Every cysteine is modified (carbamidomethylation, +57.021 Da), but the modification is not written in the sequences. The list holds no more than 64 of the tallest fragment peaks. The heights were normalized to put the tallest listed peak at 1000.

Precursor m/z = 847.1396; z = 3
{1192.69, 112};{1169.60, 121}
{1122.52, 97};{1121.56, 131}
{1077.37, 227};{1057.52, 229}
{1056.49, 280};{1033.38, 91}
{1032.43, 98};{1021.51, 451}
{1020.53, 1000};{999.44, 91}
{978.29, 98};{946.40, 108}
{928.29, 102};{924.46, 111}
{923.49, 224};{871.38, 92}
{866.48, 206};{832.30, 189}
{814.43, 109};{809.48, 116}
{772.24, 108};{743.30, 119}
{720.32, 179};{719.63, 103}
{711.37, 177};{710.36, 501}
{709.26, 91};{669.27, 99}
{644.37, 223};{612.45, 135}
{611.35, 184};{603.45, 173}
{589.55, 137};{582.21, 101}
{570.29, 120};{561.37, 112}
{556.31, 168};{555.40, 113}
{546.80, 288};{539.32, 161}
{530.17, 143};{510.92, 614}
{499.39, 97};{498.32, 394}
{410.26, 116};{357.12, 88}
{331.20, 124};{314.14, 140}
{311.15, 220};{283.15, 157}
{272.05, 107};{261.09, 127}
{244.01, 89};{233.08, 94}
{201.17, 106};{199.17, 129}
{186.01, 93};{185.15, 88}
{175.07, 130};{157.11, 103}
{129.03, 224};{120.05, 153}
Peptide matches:
  NAQKPIGWNTLFLGANAVAEILAK, 0.99
Formula: C117H187N31O32 | Matched intensity: 20% | Bond coverage: 11 of 23 | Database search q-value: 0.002 | Measured neutral mass: 2538.397 Da
Peak assignments:
120.05,Imm-F
129.03,y1-H2O
186.01,b2
201.17,y2-NH3
314.14,b3
331.20,y3
539.32,b5
644.37,y6
709.26,b7
743.30,y7
814.43,y8
999.44,y10
1056.49,y11
1057.52,y11 13C
1169.60,y12

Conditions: Organisms in this study: Drosophila melanogaster and Homo sapiens. Proteins were cut into peptides with trypsin. Tandem mass spectra were obtained on Orbitrap Fusion. Expect fragment mass errors of up to 0.5 m/z.